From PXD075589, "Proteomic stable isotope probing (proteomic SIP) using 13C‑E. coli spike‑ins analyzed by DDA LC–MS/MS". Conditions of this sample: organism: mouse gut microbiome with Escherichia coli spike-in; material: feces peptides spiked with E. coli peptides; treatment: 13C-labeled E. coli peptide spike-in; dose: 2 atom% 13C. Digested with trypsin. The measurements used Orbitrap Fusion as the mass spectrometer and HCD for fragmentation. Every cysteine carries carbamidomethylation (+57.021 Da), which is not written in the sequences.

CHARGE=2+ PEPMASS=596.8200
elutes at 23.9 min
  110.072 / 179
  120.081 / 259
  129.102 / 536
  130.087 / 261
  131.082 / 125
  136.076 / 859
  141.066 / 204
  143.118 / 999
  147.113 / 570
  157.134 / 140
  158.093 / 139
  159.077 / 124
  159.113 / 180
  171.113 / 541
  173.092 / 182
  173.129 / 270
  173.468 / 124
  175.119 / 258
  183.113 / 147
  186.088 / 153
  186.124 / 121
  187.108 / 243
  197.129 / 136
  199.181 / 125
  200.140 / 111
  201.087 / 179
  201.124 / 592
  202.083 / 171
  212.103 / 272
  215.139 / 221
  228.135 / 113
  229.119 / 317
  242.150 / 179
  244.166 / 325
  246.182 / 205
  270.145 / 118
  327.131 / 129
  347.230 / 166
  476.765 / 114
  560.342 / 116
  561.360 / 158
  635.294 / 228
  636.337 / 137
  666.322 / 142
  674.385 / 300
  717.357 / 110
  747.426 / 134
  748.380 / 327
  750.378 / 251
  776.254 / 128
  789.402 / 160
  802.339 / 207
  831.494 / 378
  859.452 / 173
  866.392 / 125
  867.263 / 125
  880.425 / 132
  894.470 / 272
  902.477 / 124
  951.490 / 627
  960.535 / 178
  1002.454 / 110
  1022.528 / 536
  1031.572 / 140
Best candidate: GLAGGYNSNIVK [high, 99%]
Mods: none; Elemental formula: C52H85N15O17; Intensity explained: 40%; Cleavages seen: 7 of 11; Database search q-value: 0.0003; Observed mass: 1191.625 Da; Residues whose order the peaks leave open: G1-L2, G5-Y6, S8-I10
Assigned peaks:
  143.118 a2
  136.076 imm(Y)
  951.490 y9
  147.113 y1
  171.113 b2
  1022.528 y10
  129.102 y1-H2O
  674.385 y6
  894.470 y8
  130.087 y1-NH3
  246.182 y2
  242.150 b3
  186.088 int(AGG)
  560.342 y5